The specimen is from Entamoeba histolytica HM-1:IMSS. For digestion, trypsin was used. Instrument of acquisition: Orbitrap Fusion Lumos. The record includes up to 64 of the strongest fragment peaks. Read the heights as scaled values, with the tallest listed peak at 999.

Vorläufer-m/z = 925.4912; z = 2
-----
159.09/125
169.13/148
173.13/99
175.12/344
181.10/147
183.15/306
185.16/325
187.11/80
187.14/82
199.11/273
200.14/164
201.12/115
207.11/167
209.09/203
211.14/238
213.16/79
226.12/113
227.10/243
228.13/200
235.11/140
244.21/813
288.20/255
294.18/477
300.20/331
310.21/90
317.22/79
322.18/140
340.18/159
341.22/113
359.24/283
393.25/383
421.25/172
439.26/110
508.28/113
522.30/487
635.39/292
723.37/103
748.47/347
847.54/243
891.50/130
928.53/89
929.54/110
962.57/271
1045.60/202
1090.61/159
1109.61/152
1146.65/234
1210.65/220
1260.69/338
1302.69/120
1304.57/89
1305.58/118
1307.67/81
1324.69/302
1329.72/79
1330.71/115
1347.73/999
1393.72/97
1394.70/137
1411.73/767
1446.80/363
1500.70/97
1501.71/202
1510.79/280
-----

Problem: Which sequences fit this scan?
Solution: EPIVSNTM[Oxidation]DVLIYALR, 0.99

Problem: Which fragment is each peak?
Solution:
  175.12 y1
  183.15 int. PI-CO
  185.16 int. IV-CO
  187.11 int. VS
  199.11 a2
  207.11 int. YA-CO
  209.09 b2-H2O
  211.14 int. PI
  213.16 int. IV
  227.10 b2
  235.11 int. YA
  288.20 y2
  310.21 int. PIV
  322.18 b3-H2O
  340.18 b3
  359.24 y3
  421.25 b4-H2O
  439.26 b4
  508.28 b5-H2O
  522.30 y4
  635.39 y5
  723.37 b7-H2O
  748.47 y6
  847.54 y7
  962.57 y8
  1045.60 y9-CH4SO
  1109.61 y9
  1146.65 y10-CH4SO
  1210.65 y10
  1260.69 y11-CH4SO
  1307.67 y11-NH3
  1324.69 y11
  1347.73 y12-CH4SO
  1393.72 y12-H2O
  1394.70 y12-NH3
  1411.73 y12
  1446.80 y13-CH4SO
  1510.79 y13

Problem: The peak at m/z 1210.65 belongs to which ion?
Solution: That peak, m/z 1210.65, is y10: the last 10 residues (TMDVLIYALR), charge 1+.